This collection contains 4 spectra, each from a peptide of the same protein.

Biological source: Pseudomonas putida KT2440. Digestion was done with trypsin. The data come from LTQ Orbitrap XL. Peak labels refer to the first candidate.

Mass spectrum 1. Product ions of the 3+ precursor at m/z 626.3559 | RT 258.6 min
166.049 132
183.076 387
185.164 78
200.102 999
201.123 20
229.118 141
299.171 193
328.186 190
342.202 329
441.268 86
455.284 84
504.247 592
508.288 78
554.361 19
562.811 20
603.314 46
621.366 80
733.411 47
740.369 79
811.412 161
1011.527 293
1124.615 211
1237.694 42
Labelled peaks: 504.247 = y4, 603.314 = y5, 740.369 = y6, 811.412 = y7, 1011.527 = y9, 1124.615 = y10, 562.811 = y10²⁺, 1237.694 = y11, 733.411 = y13²⁺, 200.102 = b2, 299.171 = b3, 183.076 = b2-NH3, 201.123 = int. LS, 229.118 = int. ID, 328.186 = int. VID, 342.202 = int. IDL, 441.268 = int. VIDL, 455.284 = int. IDLL
Assignment: AQVIDLLLSIAHVPMEK
Confidence: very high
Next best: none in contention

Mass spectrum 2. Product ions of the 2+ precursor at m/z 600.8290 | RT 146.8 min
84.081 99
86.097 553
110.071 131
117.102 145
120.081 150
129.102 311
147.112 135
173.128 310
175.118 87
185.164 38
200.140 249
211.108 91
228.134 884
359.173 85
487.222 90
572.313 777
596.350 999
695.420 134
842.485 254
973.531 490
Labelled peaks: 175.118 = y1, 596.350 = y5, 695.420 = y6, 842.485 = y7, 973.531 = y8, 228.134 = b2, 359.173 = b3, 211.108 = b2-NH3, 200.140 = a2, 86.097 = L/I immonium, 120.081 = F immonium
Assignment: VQMFVPPLNR
Confidence: very high
Next best: none in contention

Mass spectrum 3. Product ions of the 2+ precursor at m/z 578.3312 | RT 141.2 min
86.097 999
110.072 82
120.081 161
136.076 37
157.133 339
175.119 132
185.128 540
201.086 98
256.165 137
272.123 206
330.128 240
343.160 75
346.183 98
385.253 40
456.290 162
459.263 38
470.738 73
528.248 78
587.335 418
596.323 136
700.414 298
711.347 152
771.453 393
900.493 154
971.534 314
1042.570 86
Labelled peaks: 175.119 = y1, 385.253 = y3, 456.290 = y4, 587.335 = y5, 700.414 = y6, 771.453 = y7, 900.493 = y8, 971.534 = y9, 1042.570 = y10, 185.128 = b2, 256.165 = b3, 157.133 = a2, 201.086 = int. AE, 272.123 = int. AAE, 343.160 = int. AAEA, 86.097 = L/I immonium
Assignment: IAAEALMAPIR
Confidence: very high
Next best: none in contention

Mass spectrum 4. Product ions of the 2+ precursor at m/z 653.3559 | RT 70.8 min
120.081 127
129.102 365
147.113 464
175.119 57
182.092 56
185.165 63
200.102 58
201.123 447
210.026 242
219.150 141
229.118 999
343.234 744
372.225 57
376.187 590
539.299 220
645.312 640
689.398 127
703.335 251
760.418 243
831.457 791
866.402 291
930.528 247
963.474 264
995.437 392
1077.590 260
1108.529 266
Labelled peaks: 147.113 = y1, 343.234 = y3, 760.418 = y7, 831.457 = y8, 930.528 = y9, 1077.590 = y10, 539.299 = y10²⁺, 229.118 = b2, 376.187 = b3, 963.474 = b9, 129.102 = y1-H2O, 201.123 = a2, 120.081 = F immonium
Assignment: VEFVASSKDPVK
Confidence: very high
Next best: none in contention

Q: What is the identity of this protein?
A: Inactive transglutaminase fused to 7 transmembrane helices (PP_2331, Q88KF9).

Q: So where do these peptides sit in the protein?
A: VEFVASSKDPVK (49-60), VQMFVPPLNR (61-70), IAAEALMAPIR (144-154), AQVIDLLLSIAHVPMEK (193-209).

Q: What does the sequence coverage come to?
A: Residue count: 50 covered of 511 total (10%).